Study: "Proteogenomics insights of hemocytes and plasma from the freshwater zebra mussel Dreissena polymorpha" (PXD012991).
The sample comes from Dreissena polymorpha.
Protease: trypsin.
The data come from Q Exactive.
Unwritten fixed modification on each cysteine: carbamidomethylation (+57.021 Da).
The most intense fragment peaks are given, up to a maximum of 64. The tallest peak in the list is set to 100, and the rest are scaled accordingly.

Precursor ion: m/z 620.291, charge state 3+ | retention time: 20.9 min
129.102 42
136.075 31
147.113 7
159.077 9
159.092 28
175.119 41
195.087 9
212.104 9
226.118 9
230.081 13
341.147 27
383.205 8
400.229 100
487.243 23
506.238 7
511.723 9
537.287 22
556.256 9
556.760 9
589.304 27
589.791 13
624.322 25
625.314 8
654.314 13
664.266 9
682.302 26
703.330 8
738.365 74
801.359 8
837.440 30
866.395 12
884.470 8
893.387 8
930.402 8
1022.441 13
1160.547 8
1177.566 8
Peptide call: WATHGEPNEVNSHPQR
Probability: 99%
Other possibilities: none
Mods: none | Monoisotopic mass: 1857.8507 Da | Share of listed intensity explained: 64% | From protein: glutamine--fructose-6-phosphate transaminase (isomerizing) (DPMN_029945, A0A9D4RHL1) | Protein's organism: Dreissena polymorpha | Observed mass: 1857.851 Da
Interpreted peaks:
129.102 42 unknown
136.075 31 unknown
147.113 7 unknown
159.077 9 unknown
159.092 28 Imm-W
175.119 41 y1
195.087 9 internal-HG
212.104 9 internal-PN
226.118 9 internal-PQ
230.081 13 unknown
341.147 27 internal-EPN
383.205 8 y3-NH3
400.229 100 y3
487.243 23 unknown
506.238 7 unknown
511.723 9 b9++
537.287 22 y4
556.256 9 unknown
556.760 9 unknown
589.304 27 unknown
589.791 13 unknown
624.322 25 y5
625.314 8 unknown
654.314 13 unknown
664.266 9 unknown
682.302 26 b6
703.330 8 unknown
738.365 74 y6
801.359 8 y14++
837.440 30 y7
866.395 12 unknown
884.470 8 unknown
893.387 8 b8
930.402 8 unknown
1022.441 13 b9
1160.547 8 y10-NH3
1177.566 8 y10